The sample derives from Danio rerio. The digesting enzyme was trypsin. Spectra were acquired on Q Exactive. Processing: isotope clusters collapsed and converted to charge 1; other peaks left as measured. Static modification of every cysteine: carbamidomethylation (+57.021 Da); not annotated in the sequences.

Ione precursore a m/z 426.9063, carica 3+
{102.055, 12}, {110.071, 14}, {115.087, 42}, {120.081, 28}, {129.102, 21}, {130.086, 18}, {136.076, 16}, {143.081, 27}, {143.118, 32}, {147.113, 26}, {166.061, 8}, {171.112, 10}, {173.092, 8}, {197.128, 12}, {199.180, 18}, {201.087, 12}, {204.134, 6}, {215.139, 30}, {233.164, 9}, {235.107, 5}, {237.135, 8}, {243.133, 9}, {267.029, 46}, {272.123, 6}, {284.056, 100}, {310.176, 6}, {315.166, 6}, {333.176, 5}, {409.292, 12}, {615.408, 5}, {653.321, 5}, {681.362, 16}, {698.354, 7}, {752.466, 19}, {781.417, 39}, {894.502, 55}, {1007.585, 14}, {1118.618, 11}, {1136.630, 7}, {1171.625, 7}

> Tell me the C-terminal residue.
That is lysine (K).

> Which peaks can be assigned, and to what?
imm(E) at 102.055, a2 at 115.087, y1-H2O at 129.102, y1-NH3 at 130.086, imm(Y) at 136.076, b2 at 143.081, y1 at 147.113, b3 at 272.123, y2 at 310.176, y6 at 781.417, y7 at 894.502, y8 at 1007.585, y9-H2O at 1118.618, y9 at 1136.630

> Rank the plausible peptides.
AAEILSDRLYK - very strong, 99%

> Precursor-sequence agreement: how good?
The deviation from the calculated m/z of 426.9066 is -0.7 ppm.